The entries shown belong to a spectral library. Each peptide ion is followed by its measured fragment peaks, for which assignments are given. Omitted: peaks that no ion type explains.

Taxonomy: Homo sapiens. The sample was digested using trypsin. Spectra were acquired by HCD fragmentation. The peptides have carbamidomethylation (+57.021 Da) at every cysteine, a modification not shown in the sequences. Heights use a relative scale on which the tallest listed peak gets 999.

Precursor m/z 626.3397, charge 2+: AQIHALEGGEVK
(101.072; 173) (imm. Q)
(102.056; 522) (imm. E)
(110.072; 833) (imm. H)
(129.103; 797) (y1-H2O)
(130.087; 437) (y1-NH3)
(147.113; 876) (y1)
(183.076; 238) (b2-NH3)
(200.104; 999) (b2)
(246.182; 375) (y2)
(313.189; 89) (b3)
(322.188; 83) (internal IHA)
(422.253; 86) (a4)
(450.248; 176) (b4)
(470.250; 604) (y9^2)
(489.268; 202) (y5)
(521.285; 221) (b5)
(526.796; 259) (y10^2)
(618.309; 150) (y6)
(634.368; 89) (b6)
(731.402; 305) (y7)
(802.432; 593) (y8)
(939.491; 435) (y9)
(1006.499; 221) (b10)
Match probability: 99%

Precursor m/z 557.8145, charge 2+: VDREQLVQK
(84.045; 475) (imm. E-H2O)
(84.082; 852) (imm. K-NH3)
(86.097; 579) (imm. L/I)
(88.040; 53) (imm. D)
(101.072; 493) (imm. Q)
(101.108; 48) (imm. K)
(102.056; 336) (imm. E)
(112.088; 125) (imm. R-NH3)
(129.103; 999) (y1-H2O)
(130.087; 507) (y1-NH3)
(147.113; 907) (y1)
(244.166; 48) (y4^2)
(257.162; 373) (y2-H2O)
(258.145; 730) (y2-NH3)
(275.172; 282) (y2)
(314.657; 64) (b5^2)
(374.240; 90) (y3)
(450.768; 211) (y7^2)
(500.248; 64) (b4)
(529.241; 104) (internal DREQ)
(549.304; 253) (parent-NH3^2)
(628.308; 268) (b5)
(713.393; 200) (a6)
(741.391; 628) (b6)
(812.467; 352) (a7)
(840.461; 812) (b7)
(968.521; 260) (b8)
Match probability: 99%

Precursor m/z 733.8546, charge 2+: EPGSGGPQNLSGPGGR
(101.071; 64) (imm. Q)
(102.055; 80) (a1)
(117.066; 210) (internal GS-CO)
(127.086; 51) (internal PG-CO)
(145.061; 52) (internal GS)
(155.081; 69) (internal PG)
(175.119; 195) (y1)
(199.108; 101) (a2)
(209.093; 201) (b2-H2O)
(226.119; 191) (internal PQ)
(227.103; 48) (b2)
(232.142; 98) (y2)
(283.138; 63) (internal GPQ)
(289.161; 63) (y3)
(340.163; 139) (internal PQN)
(353.146; 121) (b4-H2O)
(386.215; 398) (y4)
(397.181; 48) (internal GPQN)
(410.167; 100) (b5-H2O)
(443.237; 749) (y5)
(467.190; 287) (b6-H2O)
(483.246; 108) (y10-NH3^2)
(491.758; 283) (y10^2)
(520.267; 68) (y11^2)
(530.270; 999) (y6)
(643.355; 361) (y7)
(669.333; 277) (y15^2)
(692.296; 53) (b8-H2O)
(740.362; 57) (y8-NH3)
(757.396; 441) (y8)
(806.341; 93) (b9-H2O)
(919.428; 176) (b10-H2O)
(920.420; 59) (b10-NH3)
(965.477; 88) (y10-NH3)
(982.508; 496) (y10)
(1039.533; 289) (y11)
(1096.553; 313) (y12)
(1240.609; 147) (y14)
Match probability: 99%

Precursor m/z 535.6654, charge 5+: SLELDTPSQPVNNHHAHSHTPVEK
(201.124; 999) (b2)
(258.145; 155) (y2-H2O)
(276.158; 102) (y2)
(330.167; 247) (b3)
(472.277; 240) (y4)
(503.254; 117) (y9^2)
(558.273; 102) (b5)
(568.619; 477) (y15^3)
(571.793; 70) (y10^2)
(659.325; 161) (b6)
(706.349; 84) (y19^3)
(745.856; 111) (y13-NH3^2)
(754.364; 203) (y13^2)
(795.392; 92) (y14-NH3^2)
(803.895; 112) (y14^2)
(843.422; 102) (b8)
(852.419; 337) (y15^2)
Match probability: 99%

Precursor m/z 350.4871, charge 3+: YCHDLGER
(84.045; 97) (imm. E-H2O)
(86.097; 869) (imm. L/I)
(88.040; 46) (imm. D)
(102.056; 58) (imm. E)
(110.072; 275) (imm. H)
(112.087; 66) (imm. R-NH3)
(133.044; 41) (imm. C(cam))
(136.076; 999) (imm. Y)
(158.093; 98) (y1-NH3)
(175.119; 582) (y1)
(181.096; 42) (y3^2)
(288.597; 51) (b4^2)
(304.162; 41) (y2)
(344.155; 35) (y3-NH3)
(361.184; 323) (y3)
(363.681; 186) (y6^2)
(413.126; 76) (internal CHD)
(434.690; 51) (y7-H2O^2)
(435.186; 126) (y7-NH3^2)
(443.697; 143) (y7^2)
(456.253; 45) (y4-H2O)
(474.268; 247) (y4)
(576.189; 46) (b4)
(589.295; 218) (y5)
Match probability: 99%